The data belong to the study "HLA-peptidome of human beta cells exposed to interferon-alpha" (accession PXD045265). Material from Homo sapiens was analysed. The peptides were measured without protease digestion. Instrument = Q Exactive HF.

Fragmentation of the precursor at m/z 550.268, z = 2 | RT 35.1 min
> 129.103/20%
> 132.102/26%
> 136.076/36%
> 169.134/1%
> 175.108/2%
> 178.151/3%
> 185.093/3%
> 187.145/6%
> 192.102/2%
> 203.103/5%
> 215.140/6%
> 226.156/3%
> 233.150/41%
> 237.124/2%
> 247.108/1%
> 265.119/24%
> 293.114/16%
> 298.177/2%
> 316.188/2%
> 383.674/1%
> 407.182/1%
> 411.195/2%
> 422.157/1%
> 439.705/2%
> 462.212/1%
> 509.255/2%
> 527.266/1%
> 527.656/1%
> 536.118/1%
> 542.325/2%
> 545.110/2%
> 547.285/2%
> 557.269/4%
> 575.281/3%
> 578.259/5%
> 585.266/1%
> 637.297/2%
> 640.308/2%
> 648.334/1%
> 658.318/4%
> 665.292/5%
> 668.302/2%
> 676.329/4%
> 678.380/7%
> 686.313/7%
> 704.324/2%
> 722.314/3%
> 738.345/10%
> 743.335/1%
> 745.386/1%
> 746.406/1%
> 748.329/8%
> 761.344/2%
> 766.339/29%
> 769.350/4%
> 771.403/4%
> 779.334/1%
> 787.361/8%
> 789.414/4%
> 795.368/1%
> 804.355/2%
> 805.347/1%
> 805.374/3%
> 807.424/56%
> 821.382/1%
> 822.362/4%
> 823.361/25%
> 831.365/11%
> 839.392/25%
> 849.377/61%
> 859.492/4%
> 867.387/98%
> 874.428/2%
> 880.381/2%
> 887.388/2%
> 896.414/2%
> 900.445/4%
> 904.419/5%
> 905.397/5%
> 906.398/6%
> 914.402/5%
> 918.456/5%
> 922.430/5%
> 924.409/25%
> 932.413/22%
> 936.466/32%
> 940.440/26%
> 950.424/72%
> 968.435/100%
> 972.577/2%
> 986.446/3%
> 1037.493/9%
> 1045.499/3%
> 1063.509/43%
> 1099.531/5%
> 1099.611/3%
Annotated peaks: b8 at 968.435, b7 at 867.387, b8-H2O at 950.424, b7-H2O at 849.377, y7 at 807.424, y2 at 233.150, immonium Y at 136.076, y8 at 936.466, b6 at 766.339, a8 at 940.440, y1 at 132.102, a7 at 839.392, a2 at 265.119, b2 at 293.114, a6 at 738.345, b6-H2O at 748.329, y6 at 678.380, y2-H2O at 215.140, y8-H2O at 918.456, b4 at 578.259, int. TT at 203.103, b5 at 665.292, prec at 1099.531, y7-H2O at 789.414, int. TT-H2O at 185.093, a5 at 637.297, int. TT-CO at 175.108, y3-H2O at 316.188, b3 at 422.157, b6²⁺ at 383.674
Putative IDs:
* YEERSTTTI (firm, 99%)
Modified residues: none
Formula: C46H74N12O19
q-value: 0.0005
Organism: Homo sapiens
Precursor neutral mass: 1098.521 Da